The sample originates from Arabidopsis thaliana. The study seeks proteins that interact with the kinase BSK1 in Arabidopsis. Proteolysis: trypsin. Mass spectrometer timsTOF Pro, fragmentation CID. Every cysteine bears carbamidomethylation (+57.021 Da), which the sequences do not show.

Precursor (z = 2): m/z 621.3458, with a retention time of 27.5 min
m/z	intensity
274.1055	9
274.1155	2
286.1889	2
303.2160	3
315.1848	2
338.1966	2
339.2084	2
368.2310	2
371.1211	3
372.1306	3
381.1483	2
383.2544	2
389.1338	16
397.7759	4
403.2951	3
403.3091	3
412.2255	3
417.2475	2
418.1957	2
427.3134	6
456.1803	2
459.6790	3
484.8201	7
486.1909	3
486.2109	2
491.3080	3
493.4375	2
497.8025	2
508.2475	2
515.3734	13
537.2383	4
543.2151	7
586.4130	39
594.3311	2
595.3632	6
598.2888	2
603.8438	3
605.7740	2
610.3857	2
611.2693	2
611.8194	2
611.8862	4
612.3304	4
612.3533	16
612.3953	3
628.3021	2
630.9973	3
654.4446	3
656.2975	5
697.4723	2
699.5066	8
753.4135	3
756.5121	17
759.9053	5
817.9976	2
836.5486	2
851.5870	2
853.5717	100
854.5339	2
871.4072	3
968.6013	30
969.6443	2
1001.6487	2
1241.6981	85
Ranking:
#1 SGEDPGLALVKR 99%
Chemical formula: C53H92N16O18 | Theoretical neutral mass: 1240.6776 Da | Precursor error: -0.4 ppm | Matched intensity: 74% | Backbone bonds with an ion: 7 of 11 | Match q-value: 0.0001 | Order taken from the database: S1-E3, L9-V10, K11-R12
Identified fragments:
ion	m/z
y8	853.5717
parent	1241.6981
y5	586.4130
y9	968.6013
y7	756.5121
b4	389.1338
parent-H2O^2+	612.3533
y4	515.3734
b3	274.1055
y6	699.5066
b6	543.2151
b7	656.2975
y2	303.2160
b5	486.1909
b4-H2O	371.1211
y8-NH3	836.5486
int. PGLA	339.2084
a7	628.3021
y2-NH3	286.1889